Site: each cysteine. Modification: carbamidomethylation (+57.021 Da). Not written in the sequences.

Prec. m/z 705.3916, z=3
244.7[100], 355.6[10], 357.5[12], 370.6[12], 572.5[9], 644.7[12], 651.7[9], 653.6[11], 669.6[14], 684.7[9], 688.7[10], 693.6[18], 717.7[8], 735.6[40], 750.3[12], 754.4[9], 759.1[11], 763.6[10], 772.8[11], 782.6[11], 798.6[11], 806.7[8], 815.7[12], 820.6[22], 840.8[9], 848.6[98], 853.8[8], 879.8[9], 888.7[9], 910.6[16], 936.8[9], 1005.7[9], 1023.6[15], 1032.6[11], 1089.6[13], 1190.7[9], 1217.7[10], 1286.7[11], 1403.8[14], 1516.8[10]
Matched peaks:
572.5: b5
735.6: b6 +Y
848.6: b7 +L
1032.6: b9 +PS
1089.6: b10 +G
1217.7: b11 +Q
1403.8: b13 +SV
1516.8: b14 +L
759.1: b14++
815.7: b15++ +L
879.8: b16++ +Q
1286.7: b12-H2O
806.7: b15-H2O++
693.6: b13-H2O++ or y6-H2O
Likeliest peptide: SRNITYLPSGQSVLLQLPQ (prob. 99%)
Chemical formula: C94H156N26O29
Explained intensity: 42%
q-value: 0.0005
Order taken from the database: S1-T5, P8-S9, S12-V13, L17-Q19

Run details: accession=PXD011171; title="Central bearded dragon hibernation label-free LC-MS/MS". The sample under study is from Pogona vitticeps. The digestion used trypsin. Mass spectrometer: Orbitrap Fusion Lumos. Fragment tolerance: 0.5 m/z.